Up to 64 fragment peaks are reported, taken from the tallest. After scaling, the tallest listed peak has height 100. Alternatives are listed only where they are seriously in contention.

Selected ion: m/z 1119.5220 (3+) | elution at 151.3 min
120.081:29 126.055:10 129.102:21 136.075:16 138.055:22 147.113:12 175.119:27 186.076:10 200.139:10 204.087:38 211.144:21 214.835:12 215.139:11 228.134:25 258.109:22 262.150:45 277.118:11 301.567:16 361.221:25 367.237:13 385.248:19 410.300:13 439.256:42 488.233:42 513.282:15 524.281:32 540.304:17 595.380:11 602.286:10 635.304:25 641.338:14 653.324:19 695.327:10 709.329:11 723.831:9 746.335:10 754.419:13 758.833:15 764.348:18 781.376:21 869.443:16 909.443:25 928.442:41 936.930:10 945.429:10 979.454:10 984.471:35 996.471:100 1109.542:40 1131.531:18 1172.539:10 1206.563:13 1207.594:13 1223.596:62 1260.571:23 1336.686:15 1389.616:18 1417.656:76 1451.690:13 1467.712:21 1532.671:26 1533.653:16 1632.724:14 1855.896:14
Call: NRLEQLDDFEEGSVQEMLNLSQQEYVSR, probability 0.99
PTMs: none
Explained intensity: 61%
Cleavages seen: 23 of 27
From protein: VPS35 endosomal protein-sorting factor-like (DPMN_026364, A0A9D4LT28)
Protein positions: 175-202
Fragment annotation: 175.119 (y1), 262.150 (y2), 361.221 (y3), 524.281 (y4), 653.324 (y5), 781.376 (y6), 909.443 (y7), 996.471 (y8), 1109.542 (y9), 1223.596 (y10), 1336.686 (y11), 1467.712 (y12), 513.282 (b4), 641.338 (b5), 754.419 (b6), 869.443 (b7), 984.471 (b8), 1131.531 (b9), 1260.571 (b10), 1389.616 (b11), 695.327 (b11++), 723.831 (b12++), 1533.653 (b13), 1632.724 (b14), 945.429 (b16++), 635.304 (y5-H2O), 764.348 (y6-NH3), 979.454 (y8-NH3), 1206.563 (y10-NH3), 758.833 (b13-NH3++), 936.930 (b16-NH3++), 1172.539 (b20-NH3++), 200.139 (internal VQ-CO), 228.134 (internal VQ), 258.109 (internal EQ), 277.118 (internal FE), 120.081 (immonium F), 136.075 (immonium Y)

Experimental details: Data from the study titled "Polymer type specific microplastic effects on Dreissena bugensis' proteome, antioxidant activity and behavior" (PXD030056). organism=Dreissena rostriformis bugensis. Experimental condition: material: digestive gland. The proteins had been digested by trypsin. Recorded on Q Exactive HF-X.